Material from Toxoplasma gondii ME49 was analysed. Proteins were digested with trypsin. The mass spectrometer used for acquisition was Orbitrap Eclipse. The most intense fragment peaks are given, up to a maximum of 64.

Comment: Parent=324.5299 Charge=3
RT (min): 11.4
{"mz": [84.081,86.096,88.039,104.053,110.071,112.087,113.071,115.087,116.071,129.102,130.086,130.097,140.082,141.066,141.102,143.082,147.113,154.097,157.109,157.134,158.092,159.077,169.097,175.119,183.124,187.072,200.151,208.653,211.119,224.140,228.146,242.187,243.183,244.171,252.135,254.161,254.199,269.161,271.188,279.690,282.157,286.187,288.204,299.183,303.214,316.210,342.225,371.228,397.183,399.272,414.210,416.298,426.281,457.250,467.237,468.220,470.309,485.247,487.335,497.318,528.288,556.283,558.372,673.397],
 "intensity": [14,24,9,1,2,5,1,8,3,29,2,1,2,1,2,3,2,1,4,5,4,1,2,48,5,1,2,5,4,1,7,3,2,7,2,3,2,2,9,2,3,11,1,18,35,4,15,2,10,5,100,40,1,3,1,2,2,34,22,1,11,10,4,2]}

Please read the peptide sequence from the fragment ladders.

The precursor m/z of 324.5299 at charge 3+ translates to a neutral mass of 970.568 Da.

y fragments, read from the C-terminus, starting with one water and one proton (19.018):
y1 175.119: +156.101 = R
y2 303.214: +128.095 = K
y3 416.298: +113.084 = L/I
y4 487.335: +71.037 = A
y5 558.372: +71.037 = A
y6 673.397: +115.025 = D
The last y ion falls 298.18 short of MH+, which corresponds to unidentified residues

From a start of one proton (1.007), the b ions read from the N-terminal end:
b2 228.146: +227.139 = a gap, perhaps A + R, or L/I + N, or Q + V
b3 299.183: +71.037 = A
b4 414.210: +115.027 = D
b5 485.247: +71.037 = A
b6 556.283: +71.036 = A
MH+ minus water minus the last b ion: 397.28 = unidentified residues

From these steps alone: [gap 227.139]ADAALKR. L stands for leucine or isoleucine, which have the same mass.

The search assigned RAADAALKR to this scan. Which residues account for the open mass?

RA weighs 227.138, for the gap of 227.139.
The whole peptide comes to 970.567 Da, against 970.568 measured.

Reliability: very strong
What each peak is: 84.081 [K-NH3 immonium]; 86.096 [L/I immonium]; 88.039 [D immonium]; 112.087 [R-NH3 immonium]; 115.087 [int. AA-CO]; 143.082 [int. AA]; 157.109 [y1-H2O]; 158.092 [y1-NH3]; 159.077 [int. AD-CO]; 175.119 [y1]; 187.072 [int. AD]; 200.151 [a2]; 208.653 [y3 2+]; 211.119 [b2-NH3]; 228.146 [b2]; 242.187 [int. LK]; 244.171 [y4 2+]; 271.188 [a3]; 279.690 [y5 2+]; 282.157 [b3-NH3]; 286.187 [y2-NH3]; 299.183 [b3]; 303.214 [y2]; 397.183 [b4-NH3]; 399.272 [y3-NH3]; 414.210 [b4]; 416.298 [y3]; 457.250 [a5]; 467.237 [b5-H2O]; 468.220 [b5-NH3]; 470.309 [y4-NH3]; 485.247 [b5]; 487.335 [y4]; 528.288 [a6]; 556.283 [b6]; 558.372 [y5]; 673.397 [y6]